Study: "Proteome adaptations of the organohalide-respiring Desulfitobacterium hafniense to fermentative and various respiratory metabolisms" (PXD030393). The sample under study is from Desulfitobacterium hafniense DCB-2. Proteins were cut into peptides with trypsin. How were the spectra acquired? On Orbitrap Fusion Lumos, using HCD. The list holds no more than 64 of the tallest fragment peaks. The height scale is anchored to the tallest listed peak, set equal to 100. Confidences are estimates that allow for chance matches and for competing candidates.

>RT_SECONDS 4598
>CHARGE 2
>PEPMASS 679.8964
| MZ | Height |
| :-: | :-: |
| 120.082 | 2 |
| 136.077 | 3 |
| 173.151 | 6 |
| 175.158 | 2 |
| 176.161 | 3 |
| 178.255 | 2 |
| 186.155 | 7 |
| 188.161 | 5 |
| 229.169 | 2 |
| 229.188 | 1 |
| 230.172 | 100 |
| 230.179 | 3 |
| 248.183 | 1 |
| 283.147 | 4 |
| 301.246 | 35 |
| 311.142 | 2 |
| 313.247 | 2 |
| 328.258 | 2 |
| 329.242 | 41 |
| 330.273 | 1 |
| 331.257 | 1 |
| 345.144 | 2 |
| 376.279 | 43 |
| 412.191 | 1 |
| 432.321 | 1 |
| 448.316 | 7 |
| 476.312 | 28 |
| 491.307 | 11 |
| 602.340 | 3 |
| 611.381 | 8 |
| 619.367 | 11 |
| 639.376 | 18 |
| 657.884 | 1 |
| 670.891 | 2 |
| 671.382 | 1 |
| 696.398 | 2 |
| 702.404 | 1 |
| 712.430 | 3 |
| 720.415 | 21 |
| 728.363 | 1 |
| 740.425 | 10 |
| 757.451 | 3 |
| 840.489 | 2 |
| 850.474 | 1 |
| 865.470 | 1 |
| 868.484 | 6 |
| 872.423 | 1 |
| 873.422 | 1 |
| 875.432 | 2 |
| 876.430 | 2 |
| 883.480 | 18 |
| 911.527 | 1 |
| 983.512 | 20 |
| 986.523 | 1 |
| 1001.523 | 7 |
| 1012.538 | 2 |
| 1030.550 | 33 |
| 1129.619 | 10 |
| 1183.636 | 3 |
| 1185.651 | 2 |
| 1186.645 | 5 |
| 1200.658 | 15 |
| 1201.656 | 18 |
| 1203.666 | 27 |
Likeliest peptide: [+229.1629]-VFYTQDK[+229.1629] 99%
Calculated mass: 1357.7647 Da
Matched intensity: 76%
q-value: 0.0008
Source protein: nitrite reductase (cytochrome; ammonia-forming) (Dhaf_4234, B8FUH1)
Observed mass: 1357.778 Da
Ions assigned: 376.279 y1; 491.307 y2; 619.367 y3; 720.415 y4; 883.480 y5; 1030.550 y6; 329.242 b1; 476.312 b2; 639.376 b3; 740.425 b4; 868.484 b5; 983.512 b6; 602.340 y3-NH3; 702.404 y4-H2O; 865.470 y5-H2O; 1012.538 y6-H2O; 850.474 b5-H2O; 301.246 a1; 448.316 a2; 611.381 a3; 712.430 a4; 840.489 a5; 670.891 p-H2O++; 671.382 p-NH3++; 283.147 internal FY-CO; 311.142 internal FY; 345.144 internal TQD; 412.191 internal FYT; 120.082 Imm-F; 136.077 Imm-Y; 230.172 whole tag